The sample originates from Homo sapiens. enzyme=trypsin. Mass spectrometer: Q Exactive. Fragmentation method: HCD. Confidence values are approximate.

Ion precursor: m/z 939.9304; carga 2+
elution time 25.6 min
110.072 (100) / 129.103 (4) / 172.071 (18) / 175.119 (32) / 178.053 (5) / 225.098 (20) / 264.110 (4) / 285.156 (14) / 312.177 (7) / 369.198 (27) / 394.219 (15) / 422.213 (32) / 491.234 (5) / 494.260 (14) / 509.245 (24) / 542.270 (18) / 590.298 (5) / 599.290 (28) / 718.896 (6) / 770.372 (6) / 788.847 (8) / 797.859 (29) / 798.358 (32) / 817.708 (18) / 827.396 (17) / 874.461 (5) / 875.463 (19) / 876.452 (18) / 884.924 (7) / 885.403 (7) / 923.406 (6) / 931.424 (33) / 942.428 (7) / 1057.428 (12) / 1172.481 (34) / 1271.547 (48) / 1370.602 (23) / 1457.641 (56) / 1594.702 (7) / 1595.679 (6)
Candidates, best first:
1) NGLHSVVDDDLDTEH(+57.02)R (unlikely)
2) NGLHSVVDDDLDTE(+57.02)HR (unlikely)
3) NGLHSVVDDDLD(+57.02)TEHR (unlikely)
4) NGLHSVVD(+57.02)DDLDTEHR (unlikely)
Positional isomers that this scan does not fully resolve.
Ions assigned for the leading candidate:
  175.119 y1
  369.198 y2
  599.290 y4
  827.396 y6
  942.428 y7
  1172.481 y9
  1271.547 y10
  1370.602 y11
  1457.641 y12
  1594.702 y13
  797.859 y13^2
  172.071 b2
  285.156 b3
  422.213 b4
  509.245 b5
  788.847 y13-H2O^2
  491.234 b5-H2O
  590.298 b6-H2O
  394.219 a4
  931.424 parent-NH3^2
  225.098 int. HS
  110.072 imm H
  798.358 y13^2 isotope